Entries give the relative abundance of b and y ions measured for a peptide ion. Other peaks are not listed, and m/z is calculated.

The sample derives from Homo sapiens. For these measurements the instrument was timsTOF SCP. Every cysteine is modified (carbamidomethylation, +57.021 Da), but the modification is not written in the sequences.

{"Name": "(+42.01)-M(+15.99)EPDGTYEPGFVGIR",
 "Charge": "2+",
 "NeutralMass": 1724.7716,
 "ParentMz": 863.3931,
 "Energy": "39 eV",
 "mz_array": [319.096, 345.224, 416.149, 444.293, 588.197, 648.383, 689.245, 745.436, 852.308, 874.478, 1037.542, 1138.589, 1195.611, 1310.638],
 "intensity_array": [58, 38, 29, 51, 50, 29, 73, 100, 25, 48, 50, 36, 38, 33],
 "annotation": ["b2", "y3", "b3", "y4", "b5", "y6", "b6", "y7", "b7", "y8", "y9", "y10", "y11", "y12"]}

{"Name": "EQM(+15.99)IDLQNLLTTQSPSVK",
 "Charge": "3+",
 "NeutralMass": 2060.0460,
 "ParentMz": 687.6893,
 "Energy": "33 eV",
 "mz_array": [258.108, 373.706, 424.230, 430.266, 480.772, 517.298, 518.228, 633.255, 645.357, 746.339, 746.404, 847.452, 874.398, 960.536, 988.440, 1073.620, 1101.525, 1214.609],
 "intensity_array": [71, 81, 91, 64, 68, 61, 62, 61, 46, 68, 58, 100, 60, 45, 31, 81, 56, 45],
 "annotation": ["b2", "y7++", "y8++", "y4", "y9++", "y5", "b4", "b5", "y6", "b6", "y7", "y8", "b7", "y9", "b8", "y10", "b9", "b10"]}

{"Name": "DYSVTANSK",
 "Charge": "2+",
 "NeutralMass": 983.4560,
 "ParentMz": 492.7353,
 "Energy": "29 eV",
 "mz_array": [348.188, 366.130, 419.225, 520.273, 566.246, 619.341, 706.373],
 "intensity_array": [100, 65, 95, 66, 61, 77, 68],
 "annotation": ["y3", "b3", "y4", "y5", "b5", "y6", "y7"]}

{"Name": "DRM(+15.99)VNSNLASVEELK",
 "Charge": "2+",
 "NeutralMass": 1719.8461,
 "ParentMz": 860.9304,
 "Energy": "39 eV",
 "mz_array": [389.239, 518.282, 617.350, 704.383, 775.420, 1017.478, 1203.622],
 "intensity_array": [52, 56, 61, 27, 53, 100, 7],
 "annotation": ["y3", "y4", "y5", "y6", "y7", "b9", "y11"]}

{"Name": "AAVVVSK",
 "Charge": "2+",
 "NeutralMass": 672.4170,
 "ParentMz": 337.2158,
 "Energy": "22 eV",
 "mz_array": [234.145, 333.213, 432.282, 531.350, 602.387],
 "intensity_array": [44, 54, 72, 100, 53],
 "annotation": ["y2", "y3", "y4", "y5", "y6"]}

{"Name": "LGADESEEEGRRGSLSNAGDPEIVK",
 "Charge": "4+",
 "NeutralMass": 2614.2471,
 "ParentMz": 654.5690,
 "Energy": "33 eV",
 "mz_array": [359.265, 488.308, 573.251, 585.361, 757.409, 828.445, 960.379, 1129.002],
 "intensity_array": [73, 32, 79, 100, 46, 26, 76, 41],
 "annotation": ["y3", "y4", "b6", "y5", "y7", "y8", "b9", "b22++"]}

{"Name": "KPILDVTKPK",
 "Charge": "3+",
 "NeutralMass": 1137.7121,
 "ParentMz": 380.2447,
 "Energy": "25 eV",
 "mz_array": [244.166, 339.239, 567.350, 666.419, 687.404, 800.488],
 "intensity_array": [88, 100, 59, 46, 54, 89],
 "annotation": ["y2", "b3", "b5", "b6", "y6", "y7"]}

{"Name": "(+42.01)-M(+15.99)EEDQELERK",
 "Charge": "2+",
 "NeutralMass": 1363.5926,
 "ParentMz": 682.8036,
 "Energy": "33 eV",
 "mz_array": [303.214, 432.257, 545.341, 674.383, 691.224, 802.442, 820.267, 917.469, 1046.511, 1175.554],
 "intensity_array": [67, 99, 86, 41, 30, 46, 100, 58, 50, 50],
 "annotation": ["y2", "y3", "y4", "y5", "b5", "y6", "b6", "y7", "y8", "y9"]}

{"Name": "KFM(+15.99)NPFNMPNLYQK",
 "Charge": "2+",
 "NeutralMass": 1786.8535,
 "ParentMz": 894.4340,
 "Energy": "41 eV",
 "mz_array": [276.171, 423.206, 438.235, 537.249, 551.319, 665.362, 762.414, 781.370, 893.455, 895.413, 1026.454],
 "intensity_array": [86, 78, 69, 100, 20, 77, 74, 42, 88, 47, 19],
 "annotation": ["b2", "b3", "y3", "b4", "y4", "y5", "y6", "b6", "y7", "b7", "b8"]}

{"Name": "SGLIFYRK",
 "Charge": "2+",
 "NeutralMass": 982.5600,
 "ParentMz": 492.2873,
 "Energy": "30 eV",
 "mz_array": [258.145, 303.214, 371.229, 466.277, 518.297, 613.346, 726.430, 837.462, 839.514, 896.535],
 "intensity_array": [21, 31, 17, 34, 11, 100, 72, 9, 6, 12],
 "annotation": ["b3", "y2", "b4", "y3", "b5", "y4", "y5", "b7", "y6", "y7"]}

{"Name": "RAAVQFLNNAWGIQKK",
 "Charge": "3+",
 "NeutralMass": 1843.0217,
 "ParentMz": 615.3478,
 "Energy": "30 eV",
 "mz_array": [299.183, 337.193, 380.229, 393.735, 398.251, 403.266, 450.756, 472.769, 507.778, 516.350, 526.310, 529.791, 543.296, 573.372, 586.333, 636.336, 659.867, 664.847, 673.378, 759.451, 786.462, 830.488, 900.505, 944.531, 1014.548, 1058.574, 1085.585, 1171.658, 1328.686],
 "intensity_array": [25, 5, 45, 54, 54, 31, 56, 46, 62, 40, 99, 66, 35, 90, 38, 42, 60, 65, 100, 47, 49, 33, 5, 24, 25, 34, 18, 42, 12],
 "annotation": ["b3", "b6++", "y6++", "b7++", "b4", "y3", "b8++", "y8++", "b9++", "y4", "b5", "y9++", "b10++", "y5", "y10++", "b11++", "y11++", "b12++", "b6", "y6", "b7", "y7", "b8", "y8", "b9", "y9", "b10", "y10", "b12"]}

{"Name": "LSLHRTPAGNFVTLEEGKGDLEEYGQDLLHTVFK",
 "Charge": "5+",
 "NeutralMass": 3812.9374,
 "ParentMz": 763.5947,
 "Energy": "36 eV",
 "mz_array": [294.181, 314.207, 354.711, 467.267, 494.297, 524.288, 550.809, 579.319, 597.823, 607.367, 631.356, 647.357, 660.851, 697.881, 708.415, 744.440, 754.423, 818.944, 857.524, 883.465, 932.460, 933.526, 972.551, 1157.631, 1194.638, 1293.706],
 "intensity_array": [63, 59, 18, 29, 67, 41, 21, 59, 78, 55, 55, 34, 100, 53, 59, 67, 81, 61, 28, 36, 72, 5, 35, 34, 26, 25],
 "annotation": ["y2", "b3", "b6++", "b9++", "y4", "b10++", "y9++", "y10++", "b11++", "b5", "y5", "b12++", "y11++", "b13++", "b6", "y6", "b14++", "b15++", "y7", "b16++", "y16++", "b9", "y8", "y10", "b11", "b12"]}